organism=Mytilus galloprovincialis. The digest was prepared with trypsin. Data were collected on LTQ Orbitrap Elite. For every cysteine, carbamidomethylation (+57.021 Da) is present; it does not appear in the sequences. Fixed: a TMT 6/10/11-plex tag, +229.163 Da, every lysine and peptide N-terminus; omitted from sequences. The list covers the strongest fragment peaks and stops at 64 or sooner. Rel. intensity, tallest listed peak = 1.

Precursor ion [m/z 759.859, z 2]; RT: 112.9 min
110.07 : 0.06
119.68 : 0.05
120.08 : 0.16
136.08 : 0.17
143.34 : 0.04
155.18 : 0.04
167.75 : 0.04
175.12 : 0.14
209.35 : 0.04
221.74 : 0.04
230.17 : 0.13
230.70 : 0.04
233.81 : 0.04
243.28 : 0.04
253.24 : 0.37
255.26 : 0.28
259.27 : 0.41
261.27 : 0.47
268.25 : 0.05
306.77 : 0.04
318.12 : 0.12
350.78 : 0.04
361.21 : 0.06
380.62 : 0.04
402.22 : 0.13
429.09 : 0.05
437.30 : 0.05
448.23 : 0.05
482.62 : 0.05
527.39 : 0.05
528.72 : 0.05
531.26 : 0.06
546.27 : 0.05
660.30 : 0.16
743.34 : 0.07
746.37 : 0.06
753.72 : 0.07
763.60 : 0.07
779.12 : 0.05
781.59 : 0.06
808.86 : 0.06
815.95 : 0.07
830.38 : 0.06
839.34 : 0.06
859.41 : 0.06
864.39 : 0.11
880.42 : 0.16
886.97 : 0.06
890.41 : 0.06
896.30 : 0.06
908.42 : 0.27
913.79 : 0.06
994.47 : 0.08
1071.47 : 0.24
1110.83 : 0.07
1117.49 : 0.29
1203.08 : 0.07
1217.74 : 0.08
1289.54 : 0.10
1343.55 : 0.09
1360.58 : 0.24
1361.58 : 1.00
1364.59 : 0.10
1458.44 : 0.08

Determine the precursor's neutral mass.
1517.703 Da, found by subtracting 1.00728 from the m/z and multiplying the difference by 2.

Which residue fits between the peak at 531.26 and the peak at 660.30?
The gap amounts to 129.04; the matching residue is glutamate (E) at residue mass 129.04.

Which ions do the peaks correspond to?
175.12 -> y1 | 448.23 -> y3 | 859.41 -> y6 | 1117.49 -> y8 | 402.22 -> b2 | 531.26 -> b3 | 660.30 -> b4 | 908.42 -> b6 | 1071.47 -> b7 | 318.12 -> y2-NH3 | 743.34 -> b5-H2O | 890.41 -> b6-H2O | 880.42 -> a6 | 120.08 -> immonium F | 136.08 -> immonium Y | 230.17 -> cleaved tag

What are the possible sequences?
#1 GDEETFYLCR - 0.99

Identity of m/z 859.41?
It is y6 at m/z 859.41: the last 6 residues (TFYLCR), charge 1+.

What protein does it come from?
Uncharacterized protein (MGAL_10B081404, A0A8B6EUJ0), residues 106 to 115.